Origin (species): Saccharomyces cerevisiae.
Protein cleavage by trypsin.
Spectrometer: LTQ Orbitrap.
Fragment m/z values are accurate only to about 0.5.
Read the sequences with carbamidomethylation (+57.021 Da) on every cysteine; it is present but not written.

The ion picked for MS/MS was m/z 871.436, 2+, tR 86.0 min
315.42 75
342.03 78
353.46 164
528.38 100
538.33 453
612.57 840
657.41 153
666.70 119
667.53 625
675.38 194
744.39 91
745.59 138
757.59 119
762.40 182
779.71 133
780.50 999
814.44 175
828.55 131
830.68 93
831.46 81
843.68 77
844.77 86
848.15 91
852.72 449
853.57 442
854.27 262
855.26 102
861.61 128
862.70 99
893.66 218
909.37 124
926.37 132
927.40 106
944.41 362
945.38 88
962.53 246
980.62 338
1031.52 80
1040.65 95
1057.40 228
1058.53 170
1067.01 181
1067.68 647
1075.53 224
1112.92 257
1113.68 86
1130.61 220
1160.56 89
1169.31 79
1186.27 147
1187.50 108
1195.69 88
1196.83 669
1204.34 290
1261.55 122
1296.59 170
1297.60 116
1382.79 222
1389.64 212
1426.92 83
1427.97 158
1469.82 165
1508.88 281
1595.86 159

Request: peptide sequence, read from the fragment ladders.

Precursor at m/z 871.436 and 2+, hence neutral mass 1740.857 Da.

Reading from the C-terminal end, the y series starts at water plus a proton (19.018):
y ion 353.46: +334.44 = a gap, not read here
y ion 538.33: +184.87 = tentatively A + N, or G + K/Q, order unknown
y ion 667.53: +129.20 = E
y ion 780.50: +112.97 = L/I
y ion 893.66: +113.16 = L/I
y ion 980.62: +86.96 = S
y ion 1067.68: +87.06 = S
y ion 1196.83: +129.15 = E
y ion 1382.79: +185.96 = W
y ion 1469.82: +87.03 = S
Beyond the last y ion, up to the whole peptide (MH+): 272.04 = a gap, not read here

Reading the b ions from the N-terminus, with a proton (1.007) as the start:
b ion 675.38: +674.37 = a gap, not read here
b ion 762.40: +87.02 = S
b ion 962.53: +200.13 = tentatively A + E, or L/I + S, or T + V, order unknown
b ion 1075.53: +113.00 = L/I
b ion 1261.55: +186.02 = tentatively W, or A + D, or E + G, or S + V, order unknown
b ion 1389.64: +128.09 = K/Q
Beyond the last b ion, up to the whole peptide (MH+, less water): 334.21 = a gap, not read here

b 1261.55 plus y 538.33 differs from the neutral mass plus two protons by 57.01 = G

So far the sequence reads {272.04}SWESSLLEG(K/Q){334.44}, with masses in place of the unread parts. Leu and Ile weigh the same, so both are written L.

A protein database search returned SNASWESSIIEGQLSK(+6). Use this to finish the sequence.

272.04: SNA, 272.112 by calculation
334.44: LSK(+6), 334.231 by calculation
Total: 1740.863 Da calculated, 1740.857 Da from the precursor.

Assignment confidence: 0.99
Fragment matches: b4-H2O 342.03 | y3 353.46 | b5-H2O 528.38 | y5 538.33 | b6-H2O 657.41 | y6 667.53 | b6 675.38 | b7-H2O 744.39 | b7 762.40 | y7 780.50 | y8 893.66 | b9-H2O 944.41 | b9-H2O 13C 945.38 | b9 962.53 | y9 980.62 | y10 1067.68 | b10 1075.53 | y11 1196.83 | b12 1261.55 | y12 1382.79 | b13 1389.64 | y13 1469.82